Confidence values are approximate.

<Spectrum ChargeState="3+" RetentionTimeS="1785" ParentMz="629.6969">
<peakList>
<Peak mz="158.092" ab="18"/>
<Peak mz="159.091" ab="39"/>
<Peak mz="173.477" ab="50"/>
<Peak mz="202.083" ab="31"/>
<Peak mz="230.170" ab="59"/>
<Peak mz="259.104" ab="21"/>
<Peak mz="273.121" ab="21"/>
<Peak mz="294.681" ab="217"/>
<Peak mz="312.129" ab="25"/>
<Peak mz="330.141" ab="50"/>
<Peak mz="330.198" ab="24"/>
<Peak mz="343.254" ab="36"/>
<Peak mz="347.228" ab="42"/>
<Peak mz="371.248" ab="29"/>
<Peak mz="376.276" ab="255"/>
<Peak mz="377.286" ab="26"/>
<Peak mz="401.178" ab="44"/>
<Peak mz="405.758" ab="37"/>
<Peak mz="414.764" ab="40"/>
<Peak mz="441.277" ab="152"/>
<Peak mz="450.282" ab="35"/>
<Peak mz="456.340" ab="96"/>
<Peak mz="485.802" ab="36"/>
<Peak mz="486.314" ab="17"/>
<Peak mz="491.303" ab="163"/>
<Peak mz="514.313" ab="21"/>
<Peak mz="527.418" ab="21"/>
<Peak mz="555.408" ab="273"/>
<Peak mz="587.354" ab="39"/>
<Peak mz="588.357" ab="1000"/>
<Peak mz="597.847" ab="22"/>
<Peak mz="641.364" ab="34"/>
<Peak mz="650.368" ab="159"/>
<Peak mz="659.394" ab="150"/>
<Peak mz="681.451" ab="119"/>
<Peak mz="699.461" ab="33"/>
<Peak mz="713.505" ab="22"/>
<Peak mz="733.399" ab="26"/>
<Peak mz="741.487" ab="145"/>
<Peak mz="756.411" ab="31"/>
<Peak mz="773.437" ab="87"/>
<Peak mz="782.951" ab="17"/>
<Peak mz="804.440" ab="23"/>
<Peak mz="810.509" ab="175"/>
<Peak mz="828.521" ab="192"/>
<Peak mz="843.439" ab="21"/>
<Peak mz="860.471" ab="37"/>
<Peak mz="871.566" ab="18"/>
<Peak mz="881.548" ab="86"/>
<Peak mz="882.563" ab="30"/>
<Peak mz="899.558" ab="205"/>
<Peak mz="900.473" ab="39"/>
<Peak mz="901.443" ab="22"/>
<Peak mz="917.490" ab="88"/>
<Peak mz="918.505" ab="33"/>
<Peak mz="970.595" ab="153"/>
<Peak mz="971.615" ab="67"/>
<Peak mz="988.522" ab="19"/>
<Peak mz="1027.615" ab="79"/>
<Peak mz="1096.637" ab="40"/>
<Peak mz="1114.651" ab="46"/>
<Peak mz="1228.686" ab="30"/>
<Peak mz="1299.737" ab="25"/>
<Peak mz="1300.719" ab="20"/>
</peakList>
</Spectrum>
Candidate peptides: {"(tmt)-LLVWSAAGSNAPDK(tmt)": "99%"}
Error: +1.1 ppm; Explained intensity: 75%; Backbone bonds with an ion: 13 of 13; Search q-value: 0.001; Source protein: Ion transport domain-containing protein (CHLRE_10g434600v5, A0A2K3DA34); Neutral mass: 1886.069 Da
Ions assigned:
- 159.091: Imm-W
- 202.083: internal SN
- 230.170: cleaved tag
- 259.104: internal GSN
- 273.121: internal SNA
- 294.681: y3²⁺
- 330.141: internal AGSN
- 330.198: y4²⁺
- 343.254: b1
- 376.276: y1
- 456.340: b2
- 491.303: y2
- 527.418: a3
- 555.408: b3
- 588.357: y3
- 659.394: y4
- 741.487: b4
- 756.411: y5-NH3
- 773.437: y5
- 810.509: b5-H2O
- 828.521: b5
- 843.439: y6-NH3
- 860.471: y6
- 871.566: a6
- 881.548: b6-H2O
- 899.558: b6
- 917.490: y7
- 970.595: b7
- 988.522: y8
- 1027.615: b8
- 1096.637: b9-H2O
- 1114.651: b9
- 1228.686: b10
- 1299.737: b11

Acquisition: This sample is of Chlamydomonas reinhardtii origin. Sample details: material: extracellular vesicles from culture medium. Peptides were produced with trypsin as the protease. Instrument = Orbitrap Fusion; fragmentation = HCD.